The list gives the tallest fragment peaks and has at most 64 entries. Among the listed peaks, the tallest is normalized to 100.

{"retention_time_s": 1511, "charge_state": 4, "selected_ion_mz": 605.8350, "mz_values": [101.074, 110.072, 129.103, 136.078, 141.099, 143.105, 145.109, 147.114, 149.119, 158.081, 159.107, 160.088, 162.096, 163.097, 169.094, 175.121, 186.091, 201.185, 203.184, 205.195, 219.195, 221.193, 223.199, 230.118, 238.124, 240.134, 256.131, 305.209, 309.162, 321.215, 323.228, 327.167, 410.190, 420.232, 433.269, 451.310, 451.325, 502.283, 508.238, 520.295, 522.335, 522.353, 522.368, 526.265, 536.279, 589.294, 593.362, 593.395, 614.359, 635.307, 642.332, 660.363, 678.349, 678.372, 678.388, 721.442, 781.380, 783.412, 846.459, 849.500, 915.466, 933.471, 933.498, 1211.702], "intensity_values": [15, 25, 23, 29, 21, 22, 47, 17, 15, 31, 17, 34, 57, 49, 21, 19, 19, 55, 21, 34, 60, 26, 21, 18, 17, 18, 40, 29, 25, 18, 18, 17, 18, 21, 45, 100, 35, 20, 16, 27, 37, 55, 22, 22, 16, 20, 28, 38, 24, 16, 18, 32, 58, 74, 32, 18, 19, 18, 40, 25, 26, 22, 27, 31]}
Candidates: {"(itraq8)-QSSAPASPAASAAGLAGQAAK(itraq8)": 0.99}
Modifications: an iTRAQ 8-plex tag on the N-terminus and an iTRAQ 8-plex tag on K21
Theoretical neutral mass: 2419.3281 Da
Bond coverage: 10 of 20
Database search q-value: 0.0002
Protein: calcium/calmodulin-dependent protein kinase (CAMK2G, A0ABI7ZY29)
Residues: 319-339
Organism: Felis catus
Neutral mass: 2419.311 Da
Residues the ladder does not order: S3-A4, P5-A6, P8-L15, A16-G17
Peaks accounted for: int APA = 240.134, cleaved tag = 305.209, int SAPA = 327.167, b1 = 433.269, y1 = 451.325, b2-H2O = 502.283, b2 = 520.295, y2 = 522.353, y3 = 593.395, b4-H2O = 660.363, b4 = 678.372, y4 = 721.442, b6 = 846.459, y6 = 849.500, b7-H2O = 915.466, b7 = 933.498

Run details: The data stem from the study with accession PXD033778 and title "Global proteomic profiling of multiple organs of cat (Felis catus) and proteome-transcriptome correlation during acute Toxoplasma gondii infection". Derived from Felis catus. The sample: time: 7 days post-infection. Enzymatic digestion was performed using trypsin. Instrument = TripleTOF 5600.